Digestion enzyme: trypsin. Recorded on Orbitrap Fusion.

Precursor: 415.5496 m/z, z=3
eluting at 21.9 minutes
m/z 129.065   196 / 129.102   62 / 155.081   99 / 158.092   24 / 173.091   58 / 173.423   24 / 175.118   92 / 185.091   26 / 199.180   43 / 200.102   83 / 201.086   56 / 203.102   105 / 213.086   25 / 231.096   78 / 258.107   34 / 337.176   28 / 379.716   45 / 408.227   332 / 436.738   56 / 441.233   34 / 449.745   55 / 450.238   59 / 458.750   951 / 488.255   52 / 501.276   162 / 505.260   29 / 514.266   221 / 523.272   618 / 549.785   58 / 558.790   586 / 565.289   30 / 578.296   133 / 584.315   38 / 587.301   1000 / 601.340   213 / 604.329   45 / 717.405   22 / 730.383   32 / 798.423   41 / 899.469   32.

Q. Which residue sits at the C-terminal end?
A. R, arginine.

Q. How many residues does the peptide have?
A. It has 13 residues.

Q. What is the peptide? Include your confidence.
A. {"AGAETGTRPTGAR": 0.99}

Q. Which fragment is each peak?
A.
ion	m/z
b2	129.07
y1-17	158.09
int(AE-28)	173.09
y1	175.12
b3	200.10
int(AE)	201.09
int(ET-28)	203.10
int(ET-18)	213.09
int(ET)	231.10
int(GAE)	258.11
y7(2+)	379.72
y8(2+)	408.23
y9-18(2+)	449.75
y9-17(2+)	450.24
y9(2+)	458.75
y5	501.28
y10-18(2+)	514.27
y10(2+)	523.27
y11-18(2+)	549.79
y11(2+)	558.79
y12-18(2+)	578.30
y12(2+)	587.30
y8-17	798.42
y9-17	899.47